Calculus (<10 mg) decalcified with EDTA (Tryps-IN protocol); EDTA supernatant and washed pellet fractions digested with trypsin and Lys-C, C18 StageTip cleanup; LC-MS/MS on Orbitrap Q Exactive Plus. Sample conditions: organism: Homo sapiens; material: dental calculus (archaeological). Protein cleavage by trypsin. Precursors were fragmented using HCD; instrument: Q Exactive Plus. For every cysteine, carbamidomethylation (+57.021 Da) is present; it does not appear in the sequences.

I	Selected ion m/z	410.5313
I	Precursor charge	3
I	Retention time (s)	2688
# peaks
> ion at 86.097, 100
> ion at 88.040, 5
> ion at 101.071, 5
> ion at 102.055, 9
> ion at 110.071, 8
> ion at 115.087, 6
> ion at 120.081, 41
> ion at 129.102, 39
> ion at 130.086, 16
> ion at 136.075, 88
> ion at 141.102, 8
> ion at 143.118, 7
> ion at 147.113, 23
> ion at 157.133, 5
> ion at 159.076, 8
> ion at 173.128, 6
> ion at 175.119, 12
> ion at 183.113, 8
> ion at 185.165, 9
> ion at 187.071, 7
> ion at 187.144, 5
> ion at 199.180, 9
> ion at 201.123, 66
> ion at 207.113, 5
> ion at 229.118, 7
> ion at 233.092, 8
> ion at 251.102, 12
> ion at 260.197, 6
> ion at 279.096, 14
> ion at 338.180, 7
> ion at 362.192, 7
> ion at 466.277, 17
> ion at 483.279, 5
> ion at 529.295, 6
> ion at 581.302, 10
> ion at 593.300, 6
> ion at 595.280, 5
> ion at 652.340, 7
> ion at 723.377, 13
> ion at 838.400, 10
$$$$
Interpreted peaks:
* 147.113 = y1 +K
* 466.277 = y3 +YR
* 581.302 = y4 +D
* 652.340 = y5 +A
* 723.377 = y6 +A
* 362.192 = y6²⁺
* 838.400 = y7 +D
* 229.118 = b2 +DL
* 129.102 = y1-H2O
* 130.086 = y1-NH3
* 88.040 = a1
* 201.123 = a2
* 159.076 = internal DA-CO
* 187.071 = internal DA
* 251.102 = internal YD-CO
* 279.096 = internal YD
* 86.097 = imm(L/I)
* 136.075 = imm(Y)
Peptide: DLYDAADYRK (0.99)
Mods: none
Molecular formula: C54H80N14O19
Calculated monoisotopic mass: 1228.5724 Da
Precursor mass error: -0.3 ppm
Bonds covered: 7 of 9
Neutral mass: 1228.572 Da
Termini: one end was not made by the enzyme
Residues whose order the peaks leave open: D1-L2, Y8-R9